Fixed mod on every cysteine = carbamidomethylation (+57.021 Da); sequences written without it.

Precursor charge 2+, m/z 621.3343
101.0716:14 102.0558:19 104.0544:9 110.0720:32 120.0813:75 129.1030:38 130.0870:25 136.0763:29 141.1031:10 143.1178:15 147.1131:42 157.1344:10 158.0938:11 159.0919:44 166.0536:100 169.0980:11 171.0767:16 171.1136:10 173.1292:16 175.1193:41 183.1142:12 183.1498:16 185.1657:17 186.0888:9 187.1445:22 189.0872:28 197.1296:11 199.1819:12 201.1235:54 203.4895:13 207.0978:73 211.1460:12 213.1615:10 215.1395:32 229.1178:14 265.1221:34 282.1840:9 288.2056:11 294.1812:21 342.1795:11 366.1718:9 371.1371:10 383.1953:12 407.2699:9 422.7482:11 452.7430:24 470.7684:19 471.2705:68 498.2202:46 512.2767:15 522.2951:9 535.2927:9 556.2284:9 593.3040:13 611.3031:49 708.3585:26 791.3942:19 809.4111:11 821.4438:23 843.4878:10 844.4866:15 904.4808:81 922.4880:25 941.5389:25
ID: IPADVDPLTITS - very high, 99%
Mods: none | Formula: C55H92N12O20 | Precursor mass error: -0.8 ppm | Explained intensity: 27% | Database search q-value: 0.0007 | Taxon: Homo sapiens
Annotation:
101.0716 14 unassigned
102.0558 19 unassigned
104.0544 9 unassigned
110.0720 32 unassigned
120.0813 75 unassigned
129.1030 38 unassigned
130.0870 25 unassigned
136.0763 29 unassigned
141.1031 10 unassigned
143.1178 15 unassigned
147.1131 42 unassigned
157.1344 10 unassigned
158.0938 11 unassigned
159.0919 44 unassigned
166.0536 100 unassigned
169.0980 11 unassigned
171.0767 16 unassigned
171.1136 10 unassigned
173.1292 16 unassigned
175.1193 41 unassigned
183.1142 12 unassigned
183.1498 16 a2
185.1657 17 unassigned
186.0888 9 unassigned
187.1445 22 unassigned
189.0872 28 y2-H2O
197.1296 11 unassigned
199.1819 12 unassigned
201.1235 54 unassigned
203.4895 13 unassigned
207.0978 73 y2
211.1460 12 b2
213.1615 10 unassigned
215.1395 32 unassigned
229.1178 14 unassigned
265.1221 34 unassigned
282.1840 9 b3
288.2056 11 unassigned
294.1812 21 unassigned
342.1795 11 unassigned
366.1718 9 unassigned
371.1371 10 unassigned
383.1953 12 int. PADV
407.2699 9 unassigned
422.7482 11 unassigned
452.7430 24 unassigned
470.7684 19 unassigned
471.2705 68 unassigned
498.2202 46 int. PADVD
512.2767 15 unassigned
522.2951 9 unassigned
535.2927 9 unassigned
556.2284 9 unassigned
593.3040 13 b6-H2O
611.3031 49 b6
708.3585 26 b7
791.3942 19 unassigned
809.4111 11 unassigned
821.4438 23 b8
843.4878 10 unassigned
844.4866 15 unassigned
904.4808 81 b9-H2O
922.4880 25 b9
941.5389 25 unassigned

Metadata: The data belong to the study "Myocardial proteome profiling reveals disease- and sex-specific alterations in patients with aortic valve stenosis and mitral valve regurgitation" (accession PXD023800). Sample species: Homo sapiens. Conditions of this sample: run type: pooled QC; method: Q Exactive HF-X, label-free data-dependent acquisition, unfractionated. Cleavage enzyme: trypsin. Fragmented by HCD.